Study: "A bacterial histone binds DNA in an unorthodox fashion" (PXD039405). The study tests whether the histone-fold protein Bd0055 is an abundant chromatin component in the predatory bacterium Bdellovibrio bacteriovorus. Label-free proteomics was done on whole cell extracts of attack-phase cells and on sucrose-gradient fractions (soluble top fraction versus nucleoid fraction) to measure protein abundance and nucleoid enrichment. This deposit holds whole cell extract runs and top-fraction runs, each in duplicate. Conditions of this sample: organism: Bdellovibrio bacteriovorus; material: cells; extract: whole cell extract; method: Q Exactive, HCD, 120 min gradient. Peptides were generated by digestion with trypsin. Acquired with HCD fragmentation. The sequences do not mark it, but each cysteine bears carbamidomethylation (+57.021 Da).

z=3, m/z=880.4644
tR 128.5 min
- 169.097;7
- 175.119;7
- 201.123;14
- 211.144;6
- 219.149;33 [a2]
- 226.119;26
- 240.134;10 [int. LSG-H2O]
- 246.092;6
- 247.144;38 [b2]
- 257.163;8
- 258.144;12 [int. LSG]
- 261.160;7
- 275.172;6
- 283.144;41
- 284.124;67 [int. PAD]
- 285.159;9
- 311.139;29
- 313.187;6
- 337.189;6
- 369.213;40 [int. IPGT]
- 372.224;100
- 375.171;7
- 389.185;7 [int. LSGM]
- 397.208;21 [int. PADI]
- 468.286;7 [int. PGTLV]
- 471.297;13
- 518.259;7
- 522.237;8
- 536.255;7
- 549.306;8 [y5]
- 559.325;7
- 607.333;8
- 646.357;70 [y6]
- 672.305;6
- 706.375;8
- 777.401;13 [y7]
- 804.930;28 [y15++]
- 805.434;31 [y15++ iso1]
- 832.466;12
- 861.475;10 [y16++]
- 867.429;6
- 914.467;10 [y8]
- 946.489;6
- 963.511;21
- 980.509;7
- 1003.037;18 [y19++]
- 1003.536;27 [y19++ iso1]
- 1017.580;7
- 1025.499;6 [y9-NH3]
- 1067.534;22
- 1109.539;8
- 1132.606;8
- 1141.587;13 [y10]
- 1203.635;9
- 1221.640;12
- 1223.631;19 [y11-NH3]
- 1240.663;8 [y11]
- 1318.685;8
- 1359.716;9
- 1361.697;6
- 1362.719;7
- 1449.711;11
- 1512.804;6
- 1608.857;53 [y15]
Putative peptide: VFLSGMPADIPGTLVVQHMPPGFTK (confidence 0.90)
Chemical formula: C122H191N29O32S2
Calculated mass: 2638.3651 Da
Precursor error: +2.4 ppm
Matched intensity: 52%
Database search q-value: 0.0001
Source protein: Protein-glutamate methylesterase/protein-glutamine glutaminase (cheB, P62635)
Position in protein: 180-204
Species: Bdellovibrio bacteriovorus
Precursor neutral mass: 2638.371 Da
Residues whose order the peaks leave open: V1-F2, L3-M6, P7-D9, P11-L14, V16-Q17, P21-K25